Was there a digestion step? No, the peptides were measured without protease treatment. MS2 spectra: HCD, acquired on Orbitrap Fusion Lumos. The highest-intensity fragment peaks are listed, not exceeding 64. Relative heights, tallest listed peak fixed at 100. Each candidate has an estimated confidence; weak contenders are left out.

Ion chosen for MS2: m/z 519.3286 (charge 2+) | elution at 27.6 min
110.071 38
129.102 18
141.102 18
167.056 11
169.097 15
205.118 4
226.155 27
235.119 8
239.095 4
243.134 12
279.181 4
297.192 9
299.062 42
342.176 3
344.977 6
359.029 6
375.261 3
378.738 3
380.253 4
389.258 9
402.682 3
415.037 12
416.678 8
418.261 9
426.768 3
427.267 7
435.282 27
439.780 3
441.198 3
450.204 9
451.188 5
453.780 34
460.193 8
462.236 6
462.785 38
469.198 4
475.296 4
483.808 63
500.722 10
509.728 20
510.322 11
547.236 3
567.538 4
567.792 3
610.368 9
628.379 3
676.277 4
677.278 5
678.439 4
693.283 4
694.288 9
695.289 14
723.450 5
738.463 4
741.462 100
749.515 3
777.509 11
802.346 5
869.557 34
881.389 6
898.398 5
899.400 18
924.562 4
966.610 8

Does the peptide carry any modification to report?
No.

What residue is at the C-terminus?
L/I = leucine or isoleucine.

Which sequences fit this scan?
APKPRKVEL
Chance of being right: 0.99

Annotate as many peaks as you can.
y6 (741.462) | y8²⁺ (483.808) | y7 (869.557) | b8²⁺ (453.780) | y7²⁺ (435.282) | internal-PK (226.155) | a2 (141.102) | b2 (169.097) | y2-H2O (243.134) | p-H2O²⁺ (510.322) | b7 (777.509) | b3 (297.192) | b7²⁺ (389.258) | internal-PRKVE (610.368) | y8 (966.610) | y6-H2O (723.450) | b7-H2O²⁺ (380.253) | b3-H2O (279.181) | b6 (678.439) | y8-NH3²⁺ (475.296) | y7-NH3²⁺ (426.768) | a7 (749.515)

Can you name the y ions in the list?
y6, y7 and y8.

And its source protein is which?
Serine/arginine repetitive matrix protein 1 (SRRM1, Q8IYB3), residues 454 to 462.

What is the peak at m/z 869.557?
What appears at m/z 869.557 is y7, namely the last 7 residues (KPRKVEL), charge 1+.

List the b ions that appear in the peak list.
b2, b3, b6, b7 and b8.